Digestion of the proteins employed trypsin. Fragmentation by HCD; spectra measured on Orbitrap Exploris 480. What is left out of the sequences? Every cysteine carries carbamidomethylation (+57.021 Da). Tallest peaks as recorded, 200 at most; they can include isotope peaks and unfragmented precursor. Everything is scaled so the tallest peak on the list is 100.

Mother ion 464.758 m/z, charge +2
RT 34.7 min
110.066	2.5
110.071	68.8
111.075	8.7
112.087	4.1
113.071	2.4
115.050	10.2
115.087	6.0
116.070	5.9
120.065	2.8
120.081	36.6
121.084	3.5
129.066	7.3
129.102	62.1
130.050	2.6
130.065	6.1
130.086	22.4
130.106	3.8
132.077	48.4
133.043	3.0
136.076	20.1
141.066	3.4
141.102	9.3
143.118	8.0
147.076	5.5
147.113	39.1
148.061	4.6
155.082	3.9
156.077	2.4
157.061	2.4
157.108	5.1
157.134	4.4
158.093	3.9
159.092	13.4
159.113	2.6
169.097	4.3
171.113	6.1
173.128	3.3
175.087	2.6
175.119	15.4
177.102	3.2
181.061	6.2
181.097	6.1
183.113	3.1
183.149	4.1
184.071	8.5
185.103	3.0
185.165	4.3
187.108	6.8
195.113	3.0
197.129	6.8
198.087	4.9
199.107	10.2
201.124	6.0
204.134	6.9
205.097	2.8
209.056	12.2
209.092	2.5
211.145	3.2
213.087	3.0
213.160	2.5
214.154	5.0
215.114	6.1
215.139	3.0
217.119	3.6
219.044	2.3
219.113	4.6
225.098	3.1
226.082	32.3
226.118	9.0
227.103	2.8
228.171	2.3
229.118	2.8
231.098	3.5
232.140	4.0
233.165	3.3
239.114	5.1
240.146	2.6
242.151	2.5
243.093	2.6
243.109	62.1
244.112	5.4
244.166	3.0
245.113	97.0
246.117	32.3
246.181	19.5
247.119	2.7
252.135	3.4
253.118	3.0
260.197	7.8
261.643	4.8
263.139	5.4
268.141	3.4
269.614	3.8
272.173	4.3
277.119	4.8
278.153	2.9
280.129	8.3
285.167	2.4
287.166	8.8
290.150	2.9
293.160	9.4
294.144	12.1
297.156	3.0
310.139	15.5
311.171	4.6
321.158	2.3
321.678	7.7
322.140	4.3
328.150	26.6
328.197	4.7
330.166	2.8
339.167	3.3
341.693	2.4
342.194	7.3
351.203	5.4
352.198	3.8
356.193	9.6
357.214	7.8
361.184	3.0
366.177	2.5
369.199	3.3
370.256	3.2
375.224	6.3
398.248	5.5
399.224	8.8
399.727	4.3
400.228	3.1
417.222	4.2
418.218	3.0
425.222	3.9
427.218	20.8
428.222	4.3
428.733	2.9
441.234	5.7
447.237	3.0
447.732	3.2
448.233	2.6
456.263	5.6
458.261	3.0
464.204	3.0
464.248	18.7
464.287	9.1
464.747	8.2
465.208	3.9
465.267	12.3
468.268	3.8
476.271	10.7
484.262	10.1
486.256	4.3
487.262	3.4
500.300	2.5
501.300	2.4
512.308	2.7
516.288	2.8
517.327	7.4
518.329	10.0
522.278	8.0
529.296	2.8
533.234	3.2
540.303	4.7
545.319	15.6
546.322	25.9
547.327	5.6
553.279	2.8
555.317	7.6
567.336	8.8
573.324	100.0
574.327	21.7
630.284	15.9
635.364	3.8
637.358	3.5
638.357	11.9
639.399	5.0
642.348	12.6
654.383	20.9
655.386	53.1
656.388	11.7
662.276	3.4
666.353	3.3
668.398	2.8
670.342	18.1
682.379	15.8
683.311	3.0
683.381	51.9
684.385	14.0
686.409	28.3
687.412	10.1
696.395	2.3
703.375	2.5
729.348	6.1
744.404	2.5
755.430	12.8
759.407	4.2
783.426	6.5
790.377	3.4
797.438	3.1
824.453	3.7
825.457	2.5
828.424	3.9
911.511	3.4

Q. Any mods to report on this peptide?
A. No reportable modification.

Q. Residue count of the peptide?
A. 8 amino acid residues.

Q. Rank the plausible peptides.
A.
#1 NQIPTEVK (high)

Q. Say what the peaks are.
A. 129.102 (y1-H2O), 130.086 (y1-NH3), 147.113 (y1), 215.114 (a2), 225.098 (b2-H2O), 226.082 (b2-NH3), 228.171 (y2-H2O), 243.109 (b2), 244.112 (b2 13C), 246.181 (y2), 287.166 (y5++), 310.139 (internal PTE-H2O), 328.150 (internal PTE), 328.197 (a3), 330.166 (internal TEV), 339.167 (b3-NH3), 356.193 (b3), 357.214 (y3-H2O), 375.224 (y3), 399.224 (y7-NH3++), 399.727 (y7-NH3++ 13C), 400.228 (y7-NH3++ 13C2), 427.218 (internal PTEV), 428.222 (internal PTEV 13C), 441.234 (internal IPTE), 458.261 (y4-H2O), 476.271 (y4), 555.317 (y5-H2O), 573.324 (y5), 574.327 (y5 13C), 668.398 (y6-H2O), 686.409 (y6), 687.412 (y6 13C), 797.438 (y7-NH3)